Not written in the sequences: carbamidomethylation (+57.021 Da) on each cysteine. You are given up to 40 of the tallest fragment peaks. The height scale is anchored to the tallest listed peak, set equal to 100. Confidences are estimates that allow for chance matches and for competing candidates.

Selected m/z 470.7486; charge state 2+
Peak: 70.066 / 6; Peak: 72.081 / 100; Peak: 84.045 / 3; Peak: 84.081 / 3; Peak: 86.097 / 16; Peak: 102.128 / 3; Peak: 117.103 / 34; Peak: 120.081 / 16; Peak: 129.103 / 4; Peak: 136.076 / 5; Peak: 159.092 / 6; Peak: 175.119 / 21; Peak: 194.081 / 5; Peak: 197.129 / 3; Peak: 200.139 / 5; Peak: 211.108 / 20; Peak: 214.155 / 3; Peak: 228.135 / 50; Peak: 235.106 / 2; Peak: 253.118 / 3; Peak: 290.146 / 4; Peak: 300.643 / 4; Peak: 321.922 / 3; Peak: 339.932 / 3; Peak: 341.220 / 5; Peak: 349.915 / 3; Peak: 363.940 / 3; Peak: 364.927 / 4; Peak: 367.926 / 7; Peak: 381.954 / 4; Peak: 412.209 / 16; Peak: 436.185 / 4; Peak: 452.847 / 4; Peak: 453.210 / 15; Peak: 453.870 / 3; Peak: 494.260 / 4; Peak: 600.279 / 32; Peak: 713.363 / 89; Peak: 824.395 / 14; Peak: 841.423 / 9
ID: VQLFYDR, 99%
Mods: none
Error: +1.3 ppm
Intensity explained: 80%
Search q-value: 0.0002
Precursor neutral mass: 939.483 Da
Order taken from the database: none
Interpreted peaks:
Peak: 70.066 / 6 (?); Peak: 72.081 / 100 (imm(V)); Peak: 84.045 / 3 (imm(Q-NH3)); Peak: 84.081 / 3 (?); Peak: 86.097 / 16 (imm(L/I)); Peak: 102.128 / 3 (?); Peak: 117.103 / 34 (?); Peak: 120.081 / 16 (imm(F)); Peak: 129.103 / 4 (?); Peak: 136.076 / 5 (imm(Y)); Peak: 159.092 / 6 (?); Peak: 175.119 / 21 (y1); Peak: 194.081 / 5 (?); Peak: 197.129 / 3 (?); Peak: 200.139 / 5 (a2); Peak: 211.108 / 20 (b2-NH3); Peak: 214.155 / 3 (?); Peak: 228.135 / 50 (b2); Peak: 235.106 / 2 (?); Peak: 253.118 / 3 (?); Peak: 290.146 / 4 (y2); Peak: 300.643 / 4 (y4++); Peak: 321.922 / 3 (?); Peak: 339.932 / 3 (?); Peak: 341.220 / 5 (b3); Peak: 349.915 / 3 (?); Peak: 363.940 / 3 (?); Peak: 364.927 / 4 (?); Peak: 367.926 / 7 (?); Peak: 381.954 / 4 (?); Peak: 412.209 / 16 (y6-H2O++); Peak: 436.185 / 4 (y3-NH3); Peak: 452.847 / 4 (?); Peak: 453.210 / 15 (y3); Peak: 453.870 / 3 (?); Peak: 494.260 / 4 (?); Peak: 600.279 / 32 (y4); Peak: 713.363 / 89 (y5); Peak: 824.395 / 14 (y6-NH3); Peak: 841.423 / 9 (y6)

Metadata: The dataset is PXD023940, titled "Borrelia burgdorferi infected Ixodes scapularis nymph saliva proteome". Sample details: organism: Ixodes scapularis; material: saliva. The peptides result from digestion with trypsin. Measured on Q Exactive.